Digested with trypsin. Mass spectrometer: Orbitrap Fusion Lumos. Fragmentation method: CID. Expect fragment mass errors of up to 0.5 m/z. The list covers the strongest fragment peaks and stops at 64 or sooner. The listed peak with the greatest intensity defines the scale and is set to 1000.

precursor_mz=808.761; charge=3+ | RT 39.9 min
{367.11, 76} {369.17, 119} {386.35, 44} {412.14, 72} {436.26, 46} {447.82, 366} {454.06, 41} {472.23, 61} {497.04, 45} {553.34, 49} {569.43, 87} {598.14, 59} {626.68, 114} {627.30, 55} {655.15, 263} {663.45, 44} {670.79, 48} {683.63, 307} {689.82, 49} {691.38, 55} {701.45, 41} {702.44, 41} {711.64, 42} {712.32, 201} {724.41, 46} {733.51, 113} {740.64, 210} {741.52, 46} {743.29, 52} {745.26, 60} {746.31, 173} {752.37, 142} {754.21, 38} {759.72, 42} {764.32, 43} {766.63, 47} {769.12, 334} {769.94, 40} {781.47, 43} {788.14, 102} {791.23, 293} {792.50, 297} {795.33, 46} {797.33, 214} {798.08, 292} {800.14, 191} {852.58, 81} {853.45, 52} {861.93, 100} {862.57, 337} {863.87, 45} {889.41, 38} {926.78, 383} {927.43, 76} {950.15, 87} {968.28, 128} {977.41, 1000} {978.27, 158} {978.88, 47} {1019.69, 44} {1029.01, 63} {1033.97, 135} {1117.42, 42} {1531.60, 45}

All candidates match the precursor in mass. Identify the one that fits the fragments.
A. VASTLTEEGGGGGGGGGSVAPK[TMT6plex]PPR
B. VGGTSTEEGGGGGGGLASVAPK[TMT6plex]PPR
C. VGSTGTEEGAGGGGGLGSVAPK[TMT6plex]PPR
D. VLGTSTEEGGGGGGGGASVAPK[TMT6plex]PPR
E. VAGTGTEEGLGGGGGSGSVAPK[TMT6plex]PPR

Chosen: A (VASTLTEEGGGGGGGGGSVAPK[TMT6plex]PPR). b and y ions with a match: 20 for A, 6 for B, 9 for C, 5 for D and 9 for E.

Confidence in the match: 99%
Peak labels: y3 (369.17), y6^2 (447.82), y11^2 (626.68), y12^2 (655.15), y13^2 (683.63), y14^2 (712.32), y15^2 (740.64), y16^2 (769.12), y17^2 (797.33), y18^2 (861.93), y19^2 (926.78), y20^2 (977.41), y21^2 (1033.97), y23^3 (752.37), b5 (472.23), b7 (702.44), y20-18^2 (968.28), b10-18 (927.43), b20-18^2 (792.50), b22-18^2 (1019.69)